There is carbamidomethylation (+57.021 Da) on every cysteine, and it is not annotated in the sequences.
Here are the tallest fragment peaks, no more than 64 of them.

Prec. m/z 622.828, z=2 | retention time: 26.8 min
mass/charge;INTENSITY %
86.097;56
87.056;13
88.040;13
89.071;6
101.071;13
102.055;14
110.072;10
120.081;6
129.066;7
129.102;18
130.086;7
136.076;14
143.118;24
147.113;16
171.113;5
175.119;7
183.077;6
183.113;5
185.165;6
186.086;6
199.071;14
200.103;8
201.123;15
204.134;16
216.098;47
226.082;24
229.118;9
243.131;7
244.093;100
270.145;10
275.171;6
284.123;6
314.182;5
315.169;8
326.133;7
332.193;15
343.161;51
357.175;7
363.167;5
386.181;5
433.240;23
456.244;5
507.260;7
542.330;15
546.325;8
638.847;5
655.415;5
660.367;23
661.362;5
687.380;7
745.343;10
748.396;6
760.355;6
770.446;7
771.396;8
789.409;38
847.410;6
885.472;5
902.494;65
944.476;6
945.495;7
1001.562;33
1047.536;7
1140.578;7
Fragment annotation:
ion	m/z
y1 +K	147.113
y2 +G	204.134
y3 +Q	332.193
y4 +T	433.240
y5 +L	546.325
y6 +N	660.367
y7 +E	789.409
y8 +L	902.494
y9 +V	1001.562
b2 +NE	244.093
b3 +V	343.161
b4 +L	456.244
y1-H2O	129.102
y1-NH3	130.086
y3-H2O	314.182
y7-H2O	771.396
y8-NH3	885.472
b2-H2O	226.082
b3-NH3	326.133
a1	87.056
a2	216.098
a3	315.169
internal QG	186.086
internal EV-CO	201.123
internal EV	229.118
internal LEN	357.175
immonium L/I	86.097
immonium Q	101.071
immonium E	102.055
Assignment: NEVLENLTQGK
ID confidence: near certain, 99%
Formula: C52H89N15O20
Intensity explained: 71%
Bonds covered: 9 of 10
Species: Homo sapiens
Precursor neutral mass: 1243.641 Da
Residues the ladder does not order: N1-E2

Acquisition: The sample material stems from Homo sapiens. Recorded for this sample: run type: fraction series; strain: Hep3B; material: cells; health: hepatocellular carcinoma; method: Q Exactive, data-dependent LC-MS/MS; fraction: fraction 2. The fragmentation method was HCD.